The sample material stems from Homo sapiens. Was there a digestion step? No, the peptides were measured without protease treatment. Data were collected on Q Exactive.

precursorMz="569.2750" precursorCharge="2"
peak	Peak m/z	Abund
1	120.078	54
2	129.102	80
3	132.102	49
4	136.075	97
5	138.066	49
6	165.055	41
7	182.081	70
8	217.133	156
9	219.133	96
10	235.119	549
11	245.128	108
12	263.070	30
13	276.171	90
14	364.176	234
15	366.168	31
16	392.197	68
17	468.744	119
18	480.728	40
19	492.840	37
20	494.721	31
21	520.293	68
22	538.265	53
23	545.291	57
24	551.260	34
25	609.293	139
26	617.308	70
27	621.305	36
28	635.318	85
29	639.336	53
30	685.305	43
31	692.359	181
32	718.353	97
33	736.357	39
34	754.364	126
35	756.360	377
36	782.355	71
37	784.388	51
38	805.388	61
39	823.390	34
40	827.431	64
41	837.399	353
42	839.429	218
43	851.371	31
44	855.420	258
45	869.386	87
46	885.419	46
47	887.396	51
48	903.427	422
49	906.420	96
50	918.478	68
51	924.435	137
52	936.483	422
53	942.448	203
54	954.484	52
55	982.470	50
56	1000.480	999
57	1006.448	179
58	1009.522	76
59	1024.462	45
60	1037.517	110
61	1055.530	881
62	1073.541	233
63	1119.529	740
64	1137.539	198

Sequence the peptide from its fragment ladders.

Converting the precursor at m/z 569.2750 (2+) to neutral mass gives 1136.535 Da.

y series read C-terminus first; origin at water plus a proton (19.018):
y1 132.102: +113.084 = L/I
y2 219.133: +87.031 = S
y3 366.168: +147.035 = M(+15.99)
y5 609.293: +243.125 = a gap (could be D + K, or R + S, in either order)
y6 756.360: +147.067 = F
y7 903.427: +147.067 = F
y8 1000.480: +97.053 = P
Difference between MH+ and the last y ion: 137.06 = H

b series read N-terminus first; origin at a proton (1.007):
b2 235.119: +234.112 = a gap (could be A + Y, or F + S, or H + P, in either order)
b(n) 1006.448: +771.329 = an open gap
From the last b ion to the whole peptide (MH+ - H2O): 113.08 = L/I

These steps get as far as HPFF[243.125]M[Oxidation]SL, leaving the gaps open. Each L may be isoleucine.

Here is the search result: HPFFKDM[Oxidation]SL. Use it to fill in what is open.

243.125 Da is KD, whose residues add up to 243.122.
The peptide's calculated mass is 1136.532 Da.

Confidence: 0.99
Labelled peaks: 120.08 Imm-F | 132.10 y1 | 219.13 y2 | 235.12 b2 | 364.18 b3-H2O | 366.17 y3 | 392.20 int. PFF | 494.72 b8-H2O++ | 520.29 int. PFFK | 538.27 int. FFKD | 545.29 y5-CH4SO | 609.29 y5 | 635.32 int. PFFKD | 639.34 b5-H2O | 692.36 y6-CH4SO | 754.36 b6-H2O | 756.36 y6 | 782.36 int. PFFKDM[Oxidation] | 839.43 y7-CH4SO | 885.42 y7-H2O | 903.43 y7 | 936.48 y8-CH4SO | 942.45 b8-CH4SO | 982.47 y8-H2O | 1000.48 y8 | 1006.45 b8 | 1137.54 prec